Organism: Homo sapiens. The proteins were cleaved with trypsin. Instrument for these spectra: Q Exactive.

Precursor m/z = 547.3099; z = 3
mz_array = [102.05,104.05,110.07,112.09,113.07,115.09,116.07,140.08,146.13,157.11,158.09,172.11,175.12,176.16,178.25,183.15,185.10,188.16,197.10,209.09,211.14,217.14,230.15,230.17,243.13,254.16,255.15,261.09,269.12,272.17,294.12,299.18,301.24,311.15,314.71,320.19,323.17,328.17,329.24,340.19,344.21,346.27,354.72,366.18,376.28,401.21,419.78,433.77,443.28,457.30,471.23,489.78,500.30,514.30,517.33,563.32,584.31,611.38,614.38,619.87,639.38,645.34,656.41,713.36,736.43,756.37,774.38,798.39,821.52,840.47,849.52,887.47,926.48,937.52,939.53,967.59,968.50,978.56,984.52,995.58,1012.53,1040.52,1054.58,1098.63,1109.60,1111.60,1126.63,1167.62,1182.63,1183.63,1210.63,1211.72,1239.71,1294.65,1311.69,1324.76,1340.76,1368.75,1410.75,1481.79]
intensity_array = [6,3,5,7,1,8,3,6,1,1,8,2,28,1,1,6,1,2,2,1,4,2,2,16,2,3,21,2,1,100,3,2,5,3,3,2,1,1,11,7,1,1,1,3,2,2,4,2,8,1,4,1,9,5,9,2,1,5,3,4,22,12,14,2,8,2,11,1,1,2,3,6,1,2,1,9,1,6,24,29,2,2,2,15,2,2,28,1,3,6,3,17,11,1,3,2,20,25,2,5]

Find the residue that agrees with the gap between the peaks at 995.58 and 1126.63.
For a gap of 131.05, the match is methionine (M), with residue mass 131.04.

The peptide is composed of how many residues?
Number of residues: 12.

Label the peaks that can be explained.
* 175.12 = y1 +R
* 272.17 = y2 +P
* 401.21 = y3 +E
* 514.30 = y4 +I
* 645.34 = y5 +M
* 323.17 = y5^2+
* 774.38 = y6 +E
* 887.47 = y7 +L
* 984.52 = y8 +P
* 1311.69 = y11 +NGR
* 329.24 = b1 +(tmt)-V
* 443.28 = b2 +N
* 500.30 = b3 +G
* 656.41 = b4 +R
* 433.77 = b6^2+ +PL
* 995.58 = b7 +E
* 1126.63 = b8 +M
* 1239.71 = b9 +I
* 1368.75 = b10 +E
* 157.11 = y1-18
* 158.09 = y1-17
* 254.16 = y2-18
* 255.15 = y2-17
* 756.37 = y6-18
* 1294.65 = y11-17
* 639.38 = b4-17
* 320.19 = b4-17^2+
* 736.43 = b5-17
* 849.52 = b6-17
* 978.56 = b7-17
* 489.78 = b7-17^2+
* 1109.60 = b8-17
* 301.24 = a1
* 967.59 = a7
* 1098.63 = a8
* 1211.72 = a9
* 1340.76 = a10
* 183.15 = internal PL-28
* 211.14 = internal PL
* 243.13 = internal LE
* 261.09 = internal EM
* 328.17 = internal NGR
* 340.19 = internal PLE
* 471.23 = internal PLEM
* 584.31 = internal PLEMI
* 713.36 = internal PLEMIE
* 102.05 = imm. E
* 104.05 = imm. M
* 112.09 = imm. R-17
* 230.17 = whole tag

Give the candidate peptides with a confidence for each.
(tmt)-VNGRPLEMIEPR - very strong, 99%

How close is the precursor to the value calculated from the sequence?
We calculate m/z 547.3099, so the error is 0.0 ppm.

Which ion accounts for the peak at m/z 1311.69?
The peak at m/z 1311.69 belongs to y11, i.e. the last 11 residues (NGRPLEMIEPR), charge 1+.